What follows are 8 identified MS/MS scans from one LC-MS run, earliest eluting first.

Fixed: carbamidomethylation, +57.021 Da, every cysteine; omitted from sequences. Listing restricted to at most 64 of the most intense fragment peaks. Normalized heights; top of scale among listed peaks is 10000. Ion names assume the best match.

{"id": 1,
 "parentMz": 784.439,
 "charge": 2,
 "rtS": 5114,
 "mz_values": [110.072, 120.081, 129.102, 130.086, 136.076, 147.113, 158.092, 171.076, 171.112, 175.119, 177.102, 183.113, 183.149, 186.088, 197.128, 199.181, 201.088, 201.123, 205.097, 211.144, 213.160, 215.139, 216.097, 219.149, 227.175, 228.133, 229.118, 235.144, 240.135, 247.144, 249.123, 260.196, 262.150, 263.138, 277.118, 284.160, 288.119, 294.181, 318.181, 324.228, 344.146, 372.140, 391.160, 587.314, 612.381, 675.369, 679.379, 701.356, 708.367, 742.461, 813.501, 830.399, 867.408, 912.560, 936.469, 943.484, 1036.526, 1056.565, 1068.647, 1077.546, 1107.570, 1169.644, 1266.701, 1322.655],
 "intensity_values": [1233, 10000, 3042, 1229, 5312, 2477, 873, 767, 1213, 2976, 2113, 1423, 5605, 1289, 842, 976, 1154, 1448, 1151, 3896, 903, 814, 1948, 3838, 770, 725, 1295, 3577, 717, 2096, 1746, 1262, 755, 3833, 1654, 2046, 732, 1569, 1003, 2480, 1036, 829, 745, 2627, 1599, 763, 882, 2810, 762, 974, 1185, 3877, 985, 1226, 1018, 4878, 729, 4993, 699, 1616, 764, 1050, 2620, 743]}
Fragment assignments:
m/z 175.12: y(1)
m/z 262.15: y(2)
m/z 587.31: y(5)
m/z 701.36: y(6)
m/z 830.40: y(7)
m/z 943.48: y(8)
m/z 1056.57: y(9)
m/z 1169.64: y(10)
m/z 1266.70: y(11)
m/z 201.12: b(2)
m/z 158.09: y(1)-NH3
m/z 675.37: y(12)-H2O++
m/z 183.11: b(2)-H2O
m/z 284.16: b(3)-H2O
m/z 324.23: int PIL
Matches:
* ISTPILLENPEVSR (prob. 0.99)
Formula: C69H118N18O23
Intensity explained: 29%
Measured neutral mass: 1566.863 Da
Stretches of unproven order: I1-S2, P10-V12

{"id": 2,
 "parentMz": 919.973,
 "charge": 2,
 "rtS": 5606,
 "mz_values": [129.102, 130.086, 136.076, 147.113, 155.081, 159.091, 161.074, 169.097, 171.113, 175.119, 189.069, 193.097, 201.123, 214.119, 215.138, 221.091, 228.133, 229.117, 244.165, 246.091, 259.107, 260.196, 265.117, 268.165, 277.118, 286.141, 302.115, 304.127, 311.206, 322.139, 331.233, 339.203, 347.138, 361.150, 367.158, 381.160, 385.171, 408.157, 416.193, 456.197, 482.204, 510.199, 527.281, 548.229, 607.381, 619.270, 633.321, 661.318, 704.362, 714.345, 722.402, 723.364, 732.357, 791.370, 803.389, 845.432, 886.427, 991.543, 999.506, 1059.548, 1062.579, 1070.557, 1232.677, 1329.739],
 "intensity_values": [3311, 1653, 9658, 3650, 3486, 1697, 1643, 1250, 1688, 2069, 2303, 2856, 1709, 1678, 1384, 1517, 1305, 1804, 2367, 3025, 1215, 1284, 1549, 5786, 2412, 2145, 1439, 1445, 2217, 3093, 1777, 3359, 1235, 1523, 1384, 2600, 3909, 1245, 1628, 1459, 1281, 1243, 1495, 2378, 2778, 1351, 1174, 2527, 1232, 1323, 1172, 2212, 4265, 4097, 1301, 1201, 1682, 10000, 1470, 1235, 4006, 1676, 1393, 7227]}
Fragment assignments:
m/z 147.11: y(1)
m/z 260.20: y(2)
m/z 331.23: y(3)
m/z 607.38: y(5)
m/z 722.40: y(6)
m/z 991.54: y(9)
m/z 1062.58: y(10)
m/z 1232.68: y(12)
m/z 1329.74: y(13)
m/z 189.07: b(2)
m/z 246.09: b(3)
m/z 510.20: b(5)
m/z 129.10: y(1)-H2O
m/z 130.09: y(1)-NH3
m/z 161.07: a(2)
m/z 482.20: a(5)
m/z 268.17: int PGL
m/z 304.13: int GYT-H2O
m/z 322.14: int GYT
m/z 339.20: int PGLA
m/z 385.17: int PTAD
m/z 548.23: int PTADY
m/z 661.32: int PTADYI
m/z 136.08: Y immonium
Matches:
* GMGYTPGLAPTADYIAIK (prob. 0.99)
Formula: C84H131N19O25S
Intensity explained: 52%
Measured neutral mass: 1837.931 Da
Stretches of unproven order: G1-M2, Y4-T5, G7-L8, P10-A12, Y14-I15

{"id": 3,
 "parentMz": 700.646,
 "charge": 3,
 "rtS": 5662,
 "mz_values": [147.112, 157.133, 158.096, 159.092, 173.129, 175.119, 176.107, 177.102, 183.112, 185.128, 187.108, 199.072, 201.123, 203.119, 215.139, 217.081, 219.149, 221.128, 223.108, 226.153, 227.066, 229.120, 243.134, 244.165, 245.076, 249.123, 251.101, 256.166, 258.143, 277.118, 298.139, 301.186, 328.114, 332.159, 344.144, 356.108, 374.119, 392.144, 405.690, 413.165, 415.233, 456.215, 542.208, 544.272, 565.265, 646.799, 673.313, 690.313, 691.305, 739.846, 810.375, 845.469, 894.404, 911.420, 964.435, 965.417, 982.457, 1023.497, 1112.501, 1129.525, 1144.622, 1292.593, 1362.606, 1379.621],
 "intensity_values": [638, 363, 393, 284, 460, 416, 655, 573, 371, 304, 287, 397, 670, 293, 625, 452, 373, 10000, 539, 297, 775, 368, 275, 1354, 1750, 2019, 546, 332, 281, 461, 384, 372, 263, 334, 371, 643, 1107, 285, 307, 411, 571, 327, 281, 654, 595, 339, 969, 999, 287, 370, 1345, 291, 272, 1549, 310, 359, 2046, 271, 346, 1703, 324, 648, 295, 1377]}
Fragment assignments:
m/z 147.11: y(1)
m/z 244.17: y(2)
m/z 301.19: y(3)
m/z 415.23: y(4)
m/z 544.27: y(5)
m/z 673.31: y(6)
m/z 810.38: y(7)
m/z 405.69: y(7)++
m/z 911.42: y(8)
m/z 456.22: y(8)++
m/z 982.46: y(9)
m/z 1129.53: y(10)
m/z 565.27: y(10)++
m/z 1292.59: y(11)
m/z 646.80: y(11)++
m/z 1379.62: y(12)
m/z 690.31: y(12)++
m/z 739.85: y(13)++
m/z 249.12: b(2)
m/z 226.15: y(2)-H2O
m/z 1112.50: y(10)-NH3
m/z 1362.61: y(12)-NH3
m/z 221.13: a(2)
m/z 187.11: int VS
m/z 201.12: int EV-CO
m/z 217.08: int ED-CO
m/z 223.11: int SY-CO
m/z 227.07: int ED-H2O
m/z 229.12: int EV
m/z 245.08: int ED
m/z 251.10: int SY
m/z 277.12: int FE
m/z 344.14: int DEV
m/z 356.11: int EDE-H2O
m/z 374.12: int EDE
m/z 392.14: int FED
Matches:
* TFEDEVSYFATHEENGPK (prob. 0.99)
Formula: C93H130N22O34
Intensity explained: 79%
Measured neutral mass: 2098.916 Da
Stretches of unproven order: T1-F2, E3-E5

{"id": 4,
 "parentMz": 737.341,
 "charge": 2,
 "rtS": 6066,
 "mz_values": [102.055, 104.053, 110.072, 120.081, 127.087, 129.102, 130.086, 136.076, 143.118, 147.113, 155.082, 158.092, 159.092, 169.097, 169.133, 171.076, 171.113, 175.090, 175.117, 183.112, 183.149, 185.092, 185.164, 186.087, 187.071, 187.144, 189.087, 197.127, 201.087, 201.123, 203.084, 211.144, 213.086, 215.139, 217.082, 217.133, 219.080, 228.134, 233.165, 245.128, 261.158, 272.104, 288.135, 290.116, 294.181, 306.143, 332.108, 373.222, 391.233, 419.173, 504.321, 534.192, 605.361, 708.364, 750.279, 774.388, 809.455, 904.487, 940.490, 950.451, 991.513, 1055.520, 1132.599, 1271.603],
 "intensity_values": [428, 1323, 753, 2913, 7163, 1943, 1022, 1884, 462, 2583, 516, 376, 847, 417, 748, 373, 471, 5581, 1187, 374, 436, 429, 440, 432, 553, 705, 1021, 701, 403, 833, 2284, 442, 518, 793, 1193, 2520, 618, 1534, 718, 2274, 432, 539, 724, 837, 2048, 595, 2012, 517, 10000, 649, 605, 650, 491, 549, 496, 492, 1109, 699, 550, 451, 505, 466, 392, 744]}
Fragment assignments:
m/z 147.11: y(1)
m/z 294.18: y(2)
m/z 391.23: y(3)
m/z 504.32: y(4)
m/z 605.36: y(5)
m/z 809.46: y(7)
m/z 940.49: y(8)
m/z 1055.52: y(9)
m/z 219.08: b(2)
m/z 290.12: b(3)
m/z 534.19: b(5)
m/z 129.10: y(1)-H2O
m/z 130.09: y(1)-NH3
m/z 373.22: y(3)-H2O
m/z 272.10: b(3)-H2O
m/z 288.14: int GFT-H2O
m/z 306.14: int GFT
m/z 102.06: E immonium
m/z 104.05: M immonium
m/z 120.08: F immonium
Matches:
* SMAEDMGFTIPFK (prob. 0.99)
Formula: C66H100N14O20S2
Intensity explained: 39%
Measured neutral mass: 1472.667 Da
Stretches of unproven order: S1-M2, G7-F8

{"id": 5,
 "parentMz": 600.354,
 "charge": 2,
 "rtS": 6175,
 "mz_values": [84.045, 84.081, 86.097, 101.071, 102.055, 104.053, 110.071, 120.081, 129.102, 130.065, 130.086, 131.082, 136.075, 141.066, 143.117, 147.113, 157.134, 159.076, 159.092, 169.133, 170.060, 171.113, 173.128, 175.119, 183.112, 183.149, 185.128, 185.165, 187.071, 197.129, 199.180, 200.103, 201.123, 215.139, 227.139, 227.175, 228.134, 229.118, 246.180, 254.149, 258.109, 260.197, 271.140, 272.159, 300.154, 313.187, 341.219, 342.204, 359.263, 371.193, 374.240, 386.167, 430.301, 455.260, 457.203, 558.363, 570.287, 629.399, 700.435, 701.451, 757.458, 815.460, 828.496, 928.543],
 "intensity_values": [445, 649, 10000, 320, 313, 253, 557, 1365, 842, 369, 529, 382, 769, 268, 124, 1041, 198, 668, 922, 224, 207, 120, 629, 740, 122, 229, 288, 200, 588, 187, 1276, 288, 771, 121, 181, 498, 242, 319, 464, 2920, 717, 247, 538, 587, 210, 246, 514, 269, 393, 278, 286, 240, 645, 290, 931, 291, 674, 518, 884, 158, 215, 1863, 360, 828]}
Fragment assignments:
m/z 147.11: y(1)
m/z 246.18: y(2)
m/z 359.26: y(3)
m/z 430.30: y(4)
m/z 558.36: y(5)
m/z 629.40: y(6)
m/z 700.44: y(7)
m/z 815.46: y(8)
m/z 928.54: y(9)
m/z 159.08: b(2)
m/z 272.16: b(3)
m/z 129.10: y(1)-H2O
m/z 130.09: y(1)-NH3
m/z 342.20: y(7)-NH3++
m/z 141.07: b(2)-H2O
m/z 254.15: b(3)-H2O
m/z 131.08: a(2)
m/z 157.13: int AL-CO
m/z 173.13: int SL-CO
m/z 183.11: int SL-H2O
m/z 185.13: int AL
m/z 187.07: int DA
m/z 199.18: int LL-CO
m/z 200.10: int AQ
m/z 201.12: int SL
m/z 227.18: int LL
m/z 229.12: int LD
m/z 258.11: int DAA
m/z 271.14: int AAQ
m/z 300.15: int LDA
m/z 313.19: int QAL
m/z 371.19: int LDAA
m/z 386.17: int DAAQ
m/z 84.05: Q-NH3 immonium
m/z 84.08: K-NH3 immonium
m/z 86.10: L/I immonium
m/z 101.07: Q immonium
Matches:
* ASLLDAAQALVK (prob. 0.99)
Formula: C53H94N14O17
Intensity explained: 75%
Measured neutral mass: 1198.693 Da
Stretches of unproven order: A1-S2

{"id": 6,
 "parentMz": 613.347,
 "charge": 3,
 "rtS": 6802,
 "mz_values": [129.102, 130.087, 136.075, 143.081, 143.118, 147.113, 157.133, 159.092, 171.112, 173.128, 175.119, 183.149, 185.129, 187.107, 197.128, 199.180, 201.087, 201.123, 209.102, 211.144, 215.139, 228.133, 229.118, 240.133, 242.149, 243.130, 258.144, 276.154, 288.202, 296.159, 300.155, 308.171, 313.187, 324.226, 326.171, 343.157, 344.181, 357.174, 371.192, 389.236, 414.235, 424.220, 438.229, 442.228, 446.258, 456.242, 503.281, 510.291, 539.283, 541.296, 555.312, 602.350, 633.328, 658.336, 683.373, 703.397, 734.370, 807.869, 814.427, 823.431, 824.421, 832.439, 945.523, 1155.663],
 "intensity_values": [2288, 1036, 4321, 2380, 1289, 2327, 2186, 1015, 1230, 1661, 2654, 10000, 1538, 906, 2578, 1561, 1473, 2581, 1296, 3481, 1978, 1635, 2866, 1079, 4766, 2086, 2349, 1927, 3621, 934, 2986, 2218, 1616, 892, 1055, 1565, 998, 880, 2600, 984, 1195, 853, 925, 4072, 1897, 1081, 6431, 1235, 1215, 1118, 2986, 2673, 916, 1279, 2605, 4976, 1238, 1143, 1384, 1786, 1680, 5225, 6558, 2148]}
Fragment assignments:
m/z 147.11: y(1)
m/z 276.15: y(2)
m/z 389.24: y(3)
m/z 446.26: y(4)
m/z 503.28: y(5)
m/z 602.35: y(6)
m/z 703.40: y(7)
m/z 832.44: y(8)
m/z 945.52: y(9)
m/z 1155.66: y(11)
m/z 143.08: b(2)
m/z 242.15: b(3)
m/z 371.19: b(4)
m/z 442.23: b(5)
m/z 555.31: b(6)
m/z 683.37: b(7)
m/z 129.10: y(1)-H2O
m/z 130.09: y(1)-NH3
m/z 258.14: y(2)-H2O
m/z 814.43: y(8)-H2O
m/z 424.22: b(5)-H2O
m/z 414.24: a(5)
m/z 143.12: int AV-CO
m/z 157.13: int AL-CO
m/z 171.11: int AV
m/z 173.13: int TV-CO
m/z 183.15: int PI-CO
m/z 185.13: int AL
m/z 201.09: int EA
m/z 201.12: int TV
m/z 211.14: int PI
m/z 228.13: int GGI
m/z 229.12: int VE
m/z 300.16: int AVE
m/z 313.19: int ALQ
m/z 324.23: int PII
m/z 326.17: int IET-H2O
m/z 344.18: int IET
m/z 357.17: int GGIE
Matches:
* AAVEALQPIIETVGGIEK (prob. 0.99)
Formula: C82H140N20O27
Intensity explained: 71%
Measured neutral mass: 1837.019 Da
Stretches of unproven order: P8-I9

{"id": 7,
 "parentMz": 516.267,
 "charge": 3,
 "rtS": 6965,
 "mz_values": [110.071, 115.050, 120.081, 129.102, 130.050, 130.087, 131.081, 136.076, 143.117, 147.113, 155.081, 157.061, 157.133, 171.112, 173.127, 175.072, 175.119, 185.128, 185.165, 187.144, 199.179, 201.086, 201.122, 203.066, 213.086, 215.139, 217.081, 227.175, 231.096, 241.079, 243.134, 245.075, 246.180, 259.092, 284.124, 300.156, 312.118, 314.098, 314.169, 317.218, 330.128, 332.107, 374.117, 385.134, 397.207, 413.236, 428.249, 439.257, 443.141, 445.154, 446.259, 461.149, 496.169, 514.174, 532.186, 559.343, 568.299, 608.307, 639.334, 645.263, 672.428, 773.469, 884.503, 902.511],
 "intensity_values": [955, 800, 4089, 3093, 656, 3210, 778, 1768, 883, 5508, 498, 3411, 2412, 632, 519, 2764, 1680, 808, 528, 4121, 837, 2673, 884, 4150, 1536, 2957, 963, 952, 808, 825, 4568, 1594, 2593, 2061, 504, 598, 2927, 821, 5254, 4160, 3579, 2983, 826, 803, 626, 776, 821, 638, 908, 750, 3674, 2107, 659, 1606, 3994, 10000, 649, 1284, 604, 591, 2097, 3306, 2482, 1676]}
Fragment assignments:
m/z 147.11: y(1)
m/z 246.18: y(2)
m/z 317.22: y(3)
m/z 446.26: y(4)
m/z 559.34: y(5)
m/z 672.43: y(6)
m/z 773.47: y(7)
m/z 902.51: y(8)
m/z 203.07: b(2)
m/z 332.11: b(3)
m/z 461.15: b(4)
m/z 532.19: b(5)
m/z 645.26: b(6)
m/z 129.10: y(1)-H2O
m/z 130.09: y(1)-NH3
m/z 428.25: y(4)-H2O
m/z 884.50: y(8)-H2O
m/z 314.10: b(3)-H2O
m/z 443.14: b(4)-H2O
m/z 514.17: b(5)-H2O
m/z 175.07: a(2)
m/z 143.12: int AV-CO
m/z 157.13: int AI-CO
m/z 171.11: int AV
m/z 185.13: int AI
m/z 187.14: int TI-CO
m/z 199.18: int IL-CO
m/z 201.09: int EA
m/z 213.09: int ET-H2O
m/z 215.14: int TI
m/z 217.08: int DE-CO
m/z 227.18: int IL
m/z 231.10: int ET
m/z 241.08: int EE-H2O
m/z 243.13: int IE
m/z 245.08: int DE
m/z 259.09: int EE
m/z 300.16: int EAV
m/z 312.12: int EEA-H2O
m/z 314.17: int EAI
m/z 330.13: int EEA
m/z 374.12: int DEE
m/z 413.24: int LEAV
m/z 445.15: int DEEA
Matches:
* SDEEAIETILEAVK (prob. 0.99)
Formula: C66H111N15O27
Intensity explained: 83%
Measured neutral mass: 1545.779 Da
Stretches of unproven order: S1-D2

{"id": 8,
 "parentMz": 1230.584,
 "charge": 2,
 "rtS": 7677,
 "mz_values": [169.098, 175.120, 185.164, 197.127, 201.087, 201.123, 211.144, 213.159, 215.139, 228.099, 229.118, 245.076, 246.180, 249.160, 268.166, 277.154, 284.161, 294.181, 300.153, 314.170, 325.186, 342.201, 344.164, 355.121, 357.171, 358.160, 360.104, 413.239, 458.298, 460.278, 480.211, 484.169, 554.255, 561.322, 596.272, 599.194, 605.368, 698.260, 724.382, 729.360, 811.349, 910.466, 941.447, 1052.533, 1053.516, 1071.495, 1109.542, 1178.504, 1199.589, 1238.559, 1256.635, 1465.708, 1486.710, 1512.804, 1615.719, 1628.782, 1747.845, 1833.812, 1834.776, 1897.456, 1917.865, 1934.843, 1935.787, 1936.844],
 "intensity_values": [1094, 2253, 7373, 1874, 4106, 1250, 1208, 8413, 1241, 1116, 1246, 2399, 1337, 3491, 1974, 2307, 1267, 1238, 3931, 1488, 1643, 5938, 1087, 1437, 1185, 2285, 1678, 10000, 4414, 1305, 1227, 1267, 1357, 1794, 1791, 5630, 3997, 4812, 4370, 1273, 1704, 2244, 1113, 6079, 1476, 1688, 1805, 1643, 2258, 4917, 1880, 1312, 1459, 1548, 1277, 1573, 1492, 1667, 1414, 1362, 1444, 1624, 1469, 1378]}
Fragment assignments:
m/z 246.18: y(2)
m/z 460.28: y(4)
m/z 561.32: y(5)
m/z 724.38: y(6)
m/z 910.47: y(7)
m/z 1109.54: y(9)
m/z 1256.64: y(10)
m/z 1615.72: y(13)
m/z 1833.81: y(15)
m/z 1934.84: y(16)
m/z 213.16: b(2)
m/z 342.20: b(3)
m/z 413.24: b(4)
m/z 1071.50: b(10)-H2O
m/z 185.16: a(2)
m/z 300.15: int VEA
m/z 314.17: int EAI
m/z 360.10: int EDD
Matches:
* LVEAITSMEDDFAQWYTDVVK (prob. 0.99)
Formula: C111H166N24O37S
Intensity explained: 39%
Measured neutral mass: 2459.153 Da
Stretches of unproven order: L1-V2, S7-M8, E9-D11, A13-Q14, D18-V19, V20-K21

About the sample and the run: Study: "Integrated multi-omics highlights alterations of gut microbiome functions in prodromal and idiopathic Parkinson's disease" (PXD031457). Multi-omics study (metagenomics, metatranscriptomics, metabolomics and metaproteomics) of fecal microbiomes from people with Parkinson's disease, people with idiopathic REM sleep behaviour disorder (a prodrome of Parkinson's disease) and healthy controls. These runs are label-free metaproteomics of stool samples, aimed at functional differences of the gut microbiome between the groups. The sample: organism: human gut metagenome; material: feces. Enzymatic digestion was performed using trypsin. The instrument used was Q Exactive HF.